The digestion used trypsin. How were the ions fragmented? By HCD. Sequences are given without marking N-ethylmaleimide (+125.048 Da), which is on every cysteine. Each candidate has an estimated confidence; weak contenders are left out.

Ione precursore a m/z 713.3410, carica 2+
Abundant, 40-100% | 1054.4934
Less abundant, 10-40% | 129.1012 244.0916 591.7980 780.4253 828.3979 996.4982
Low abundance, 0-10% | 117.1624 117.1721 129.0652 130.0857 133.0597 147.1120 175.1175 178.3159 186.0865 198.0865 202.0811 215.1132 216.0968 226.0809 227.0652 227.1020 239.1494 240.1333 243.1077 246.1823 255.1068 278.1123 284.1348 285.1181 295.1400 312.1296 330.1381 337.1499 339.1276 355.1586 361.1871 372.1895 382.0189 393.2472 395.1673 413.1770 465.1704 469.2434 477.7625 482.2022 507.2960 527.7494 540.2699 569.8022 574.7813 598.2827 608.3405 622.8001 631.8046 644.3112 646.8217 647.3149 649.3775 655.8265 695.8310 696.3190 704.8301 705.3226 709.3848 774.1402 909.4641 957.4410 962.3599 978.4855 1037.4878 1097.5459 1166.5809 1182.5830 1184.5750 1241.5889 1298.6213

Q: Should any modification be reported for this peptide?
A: No reportable modification.

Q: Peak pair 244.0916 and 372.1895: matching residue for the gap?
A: Difference 128.0979, in line with lysine (K) (residue mass 128.0950).

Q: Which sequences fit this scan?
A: DQKPEPSPWGER
Match confidence: 0.99

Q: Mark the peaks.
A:
* 175.12 = y1
* 361.19 = y3
* 644.31 = y5
* 828.40 = y7
* 957.44 = y8
* 1054.49 = y9
* 527.75 = y9++
* 1182.58 = y10
* 591.80 = y10++
* 655.83 = y11++
* 244.09 = b2
* 372.19 = b3
* 469.24 = b4
* 598.28 = b5
* 646.82 = y11-H2O++
* 647.31 = y11-NH3++
* 226.08 = b2-H2O
* 227.07 = b2-NH3
* 355.16 = b3-NH3
* 216.10 = a2
* 704.83 = prec-NH3++
* 227.10 = int. PE

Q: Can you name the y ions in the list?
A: y1, y3, y5, y7, y8, y9, y10 and y11.

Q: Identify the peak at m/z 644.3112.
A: Identity of m/z 644.3112: y5 - the last 5 residues (PWGER), charge 1+.